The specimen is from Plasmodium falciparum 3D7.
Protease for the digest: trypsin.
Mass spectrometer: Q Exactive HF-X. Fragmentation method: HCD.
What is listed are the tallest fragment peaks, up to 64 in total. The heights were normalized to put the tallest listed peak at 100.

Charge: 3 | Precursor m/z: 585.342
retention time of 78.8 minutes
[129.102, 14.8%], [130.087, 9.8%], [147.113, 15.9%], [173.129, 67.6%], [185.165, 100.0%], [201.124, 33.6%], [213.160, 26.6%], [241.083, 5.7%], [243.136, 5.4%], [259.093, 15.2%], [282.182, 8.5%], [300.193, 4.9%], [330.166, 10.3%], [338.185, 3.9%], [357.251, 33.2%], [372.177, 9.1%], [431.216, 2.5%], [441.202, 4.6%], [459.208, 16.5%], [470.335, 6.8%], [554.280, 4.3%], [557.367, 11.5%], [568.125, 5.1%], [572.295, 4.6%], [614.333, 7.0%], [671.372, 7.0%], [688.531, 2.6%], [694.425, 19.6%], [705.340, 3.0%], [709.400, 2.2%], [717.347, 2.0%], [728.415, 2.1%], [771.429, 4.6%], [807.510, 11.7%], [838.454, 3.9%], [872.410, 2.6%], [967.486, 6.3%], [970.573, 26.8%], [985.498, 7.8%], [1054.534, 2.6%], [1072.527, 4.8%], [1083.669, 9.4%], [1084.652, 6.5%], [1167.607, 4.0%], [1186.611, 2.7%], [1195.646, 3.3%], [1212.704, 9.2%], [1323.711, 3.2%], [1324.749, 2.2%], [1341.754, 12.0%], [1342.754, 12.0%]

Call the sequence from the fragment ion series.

Precursor record: m/z 585.342 | charge 3+ | neutral mass 1753.004 Da.

y series | from C-terminus | start H2O + H+ (19.018):
y1 147.113: +128.095 = K
y3 357.251: +210.138 = a gap (could be L/I + P, in either order)
y4 470.335: +113.084 = L/I
y5 557.367: +87.032 = S
y6 694.425: +137.058 = H
y7 807.510: +113.085 = L/I
y8 970.573: +163.063 = Y
y9 1083.669: +113.096 = L/I
y10 1212.704: +129.035 = E
y11 1341.754: +129.050 = E
Remaining mass between the last y ion and MH+: 412.26 = a stretch of undetermined residues

b ladder from the N-terminus, baseline proton = 1.007:
b2 213.160: +212.153 = a gap (could be L/I + V, in either order)
b3 300.193: +87.033 = S

b 300.193 plus y 1341.754 differs from the neutral mass plus two protons by 113.07 = L/I

So far the sequence reads [gap 212.153]SLEELYLHSL[gap 210.138]K, with masses in place of the unread parts. Each L may be isoleucine.

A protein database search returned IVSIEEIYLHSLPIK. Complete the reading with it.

212.153 Da is IV, whose residues add up to 212.152.
210.138 Da is PI, whose residues add up to 210.137.
The peptide's calculated mass is 1753.003 Da.

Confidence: 99%
Peaks accounted for:
y1: 147.113
y3: 357.251
y4: 470.335
y5: 557.367
y6: 694.425
y7: 807.510
y8: 970.573
y9: 1083.669
y10: 1212.704
y11: 1341.754
y13++: 771.429
b2: 213.160
b3: 300.193
y1-H2O: 129.102
y1-NH3: 130.087
b3-H2O: 282.182
a2: 185.165
SI-CO internal: 173.129
SI internal: 201.124
EE-H2O internal: 241.083
IE internal: 243.136
EE internal: 259.093
SIE internal: 330.166
LHS internal: 338.185
IEE internal: 372.177
SIEE internal: 459.208
y11 isotope: 1342.754